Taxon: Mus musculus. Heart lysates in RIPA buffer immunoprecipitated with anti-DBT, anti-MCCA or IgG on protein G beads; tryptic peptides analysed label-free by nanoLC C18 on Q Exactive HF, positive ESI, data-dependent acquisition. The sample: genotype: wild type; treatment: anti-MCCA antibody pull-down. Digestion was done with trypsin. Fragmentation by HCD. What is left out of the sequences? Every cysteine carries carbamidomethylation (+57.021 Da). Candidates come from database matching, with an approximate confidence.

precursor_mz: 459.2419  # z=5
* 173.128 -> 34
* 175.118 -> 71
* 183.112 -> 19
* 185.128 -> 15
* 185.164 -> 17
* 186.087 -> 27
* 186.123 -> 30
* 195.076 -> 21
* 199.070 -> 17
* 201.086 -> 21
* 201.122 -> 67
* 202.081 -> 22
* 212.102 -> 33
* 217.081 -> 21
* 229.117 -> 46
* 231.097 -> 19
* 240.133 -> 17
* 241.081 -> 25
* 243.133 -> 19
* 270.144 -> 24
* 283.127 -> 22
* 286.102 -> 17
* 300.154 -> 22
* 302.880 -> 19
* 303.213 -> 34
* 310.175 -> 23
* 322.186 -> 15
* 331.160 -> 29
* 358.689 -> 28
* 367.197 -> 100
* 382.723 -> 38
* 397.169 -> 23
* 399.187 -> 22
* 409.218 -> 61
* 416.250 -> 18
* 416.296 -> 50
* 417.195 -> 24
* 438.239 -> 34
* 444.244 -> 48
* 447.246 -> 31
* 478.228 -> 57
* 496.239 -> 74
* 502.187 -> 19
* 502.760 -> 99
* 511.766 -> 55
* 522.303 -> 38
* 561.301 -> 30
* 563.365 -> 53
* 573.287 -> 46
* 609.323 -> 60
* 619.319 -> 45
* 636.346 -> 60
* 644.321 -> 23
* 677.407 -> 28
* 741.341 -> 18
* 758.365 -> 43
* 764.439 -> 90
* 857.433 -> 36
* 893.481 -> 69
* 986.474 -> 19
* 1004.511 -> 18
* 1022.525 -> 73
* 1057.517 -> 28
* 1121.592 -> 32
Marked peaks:
175.118: y1
303.213: y2
416.296: y3
563.365: y4
677.407: y5
764.439: y6
382.723: y6^2+
893.481: y7
447.246: y7^2+
1022.525: y8
511.766: y8^2+
1121.592: y9
561.301: y9^2+
331.160: b3
444.244: b4
573.287: b5
644.321: b6
758.365: b7
857.433: b8
986.474: b9
1057.517: b10
438.239: y7-18^2+
1004.511: y8-18
502.760: y8-18^2+
609.323: y10-17^2+
741.341: b7-17
416.250: a4
185.128: int AL
186.087: int AN
199.070: int ES-18
201.086: int EA
201.122: int DL-28
202.081: int SN
217.081: int ES
229.117: int DL
243.133: int LE
300.154: int VEA
Best match: KSDLEANVEALVEESNFLKR at M+1
Certainty: 0.90
Runners-up: none
Mods: none
Calculated monoisotopic mass: 2290.1805 Da
Explained intensity: 62%